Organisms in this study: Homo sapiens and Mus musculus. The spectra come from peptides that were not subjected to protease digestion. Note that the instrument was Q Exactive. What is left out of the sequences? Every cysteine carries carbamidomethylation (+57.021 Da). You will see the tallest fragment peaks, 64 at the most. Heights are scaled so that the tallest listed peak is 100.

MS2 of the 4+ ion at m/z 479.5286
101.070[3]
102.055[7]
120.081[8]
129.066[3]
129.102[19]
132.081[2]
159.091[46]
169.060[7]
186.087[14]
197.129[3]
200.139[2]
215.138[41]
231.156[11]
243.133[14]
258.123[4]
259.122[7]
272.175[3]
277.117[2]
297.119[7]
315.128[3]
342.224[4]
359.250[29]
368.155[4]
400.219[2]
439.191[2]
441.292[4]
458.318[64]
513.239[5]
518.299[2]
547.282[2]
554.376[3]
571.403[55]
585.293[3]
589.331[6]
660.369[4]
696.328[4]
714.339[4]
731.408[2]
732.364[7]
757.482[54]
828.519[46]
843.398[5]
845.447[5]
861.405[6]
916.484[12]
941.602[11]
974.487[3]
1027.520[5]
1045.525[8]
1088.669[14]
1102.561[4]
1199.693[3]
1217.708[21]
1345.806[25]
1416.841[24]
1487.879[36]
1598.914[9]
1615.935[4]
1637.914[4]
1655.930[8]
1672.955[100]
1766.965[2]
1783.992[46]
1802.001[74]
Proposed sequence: LEGQAAKEFIAWLVKGR-(-0.98)
Estimated confidence: confident
Mass error: +0.7 ppm | Intensity explained: 85% | Bond coverage: 15 of 16 | Order taken from the database: G16-R17
Ion assignments:
imm(Q)	101.070
imm(E)	102.055
imm(F)	120.081
imm(W)	159.091
int(GQ)	186.087
int(AK)	200.139
a2	215.138
y2	231.156
b2	243.133
int(AW)	258.123
int(EF)	277.117
int(EGQ-H2O)	297.119
int(EGQ)	315.128
y3-NH3	342.224
y3	359.250
int(AAKE)	400.219
y4-NH3	441.292
y4	458.318
int(KEFI)	518.299
y5-NH3	554.376
y5	571.403
y6	757.482
y7	828.519
y8	941.602
b9	974.487
y9	1088.669
y10-H2O	1199.693
y10	1217.708
y11	1345.806
y12	1416.841
y13	1487.879
y14-NH3	1598.914
y14	1615.935
y15-NH3	1655.930
y15	1672.955
y16-H2O	1783.992
y16	1802.001